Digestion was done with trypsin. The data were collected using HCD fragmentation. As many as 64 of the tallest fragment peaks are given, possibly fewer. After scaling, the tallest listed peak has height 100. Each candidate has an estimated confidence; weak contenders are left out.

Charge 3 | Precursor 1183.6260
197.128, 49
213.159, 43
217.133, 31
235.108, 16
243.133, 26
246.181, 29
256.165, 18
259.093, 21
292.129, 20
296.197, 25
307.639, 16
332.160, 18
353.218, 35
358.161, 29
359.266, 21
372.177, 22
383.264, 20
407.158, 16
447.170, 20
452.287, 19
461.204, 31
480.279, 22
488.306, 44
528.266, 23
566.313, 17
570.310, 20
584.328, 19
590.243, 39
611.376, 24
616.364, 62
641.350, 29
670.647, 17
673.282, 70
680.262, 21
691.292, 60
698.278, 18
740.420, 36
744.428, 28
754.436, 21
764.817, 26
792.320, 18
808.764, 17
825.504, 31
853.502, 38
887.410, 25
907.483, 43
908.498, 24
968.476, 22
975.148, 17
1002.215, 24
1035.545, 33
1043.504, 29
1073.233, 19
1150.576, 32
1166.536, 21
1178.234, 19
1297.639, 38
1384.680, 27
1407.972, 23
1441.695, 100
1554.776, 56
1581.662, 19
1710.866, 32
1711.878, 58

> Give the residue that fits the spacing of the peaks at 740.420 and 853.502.
Gap of 113.082 observed, consistent with residue mass 113.084 for leucine or isoleucine (L/I).

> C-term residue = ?
Lysine, written K.

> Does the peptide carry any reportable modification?
No, there is none to report.

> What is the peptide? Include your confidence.
VLLEEVGLPFSEETPVVGVIGSFDQYQGAEIVK (strong, 90%)

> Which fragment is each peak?
246.18 -> y2 | 359.27 -> y3 | 488.31 -> y4 | 616.36 -> y6 | 744.43 -> y7 | 907.48 -> y8 | 1035.55 -> y9 | 1150.58 -> y10 | 1297.64 -> y11 | 1384.68 -> y12 | 1441.70 -> y13 | 1554.78 -> y14 | 1710.87 -> y16 | 213.16 -> b2 | 584.33 -> b5 | 740.42 -> b7 | 853.50 -> b8 | 566.31 -> b5-18 | 825.50 -> a8 | 256.17 -> int(VVG) | 292.13 -> int(GSF) | 296.20 -> int(PVV) | 332.16 -> int(PFS) | 353.22 -> int(PVVG) | 358.16 -> int(EEV) | 372.18 -> int(LEE) | 407.16 -> int(DQY) | 447.17 -> int(SEET) | 452.29 -> int(PVVGV) | 461.20 -> int(PFSE) | 590.24 -> int(PFSEE) | 691.29 -> int(PFSEET) | 1711.88 -> y16 13C

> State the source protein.
Glycogen synthase (glgA, Q8KAY6), residues 294 to 326.

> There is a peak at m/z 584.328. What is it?
mz=584.328; ion=b5; description=the first 5 residues (VLLEE), charge 1+

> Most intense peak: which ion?
The signal at m/z 1441.695 is annotated y13: the last 13 residues (GSFDQYQGAEIVK), charge 1+.

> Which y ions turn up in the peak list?
y2, y3, y4, y6, y7, y8, y9, y10, y11, y12, y13, y14 and y16.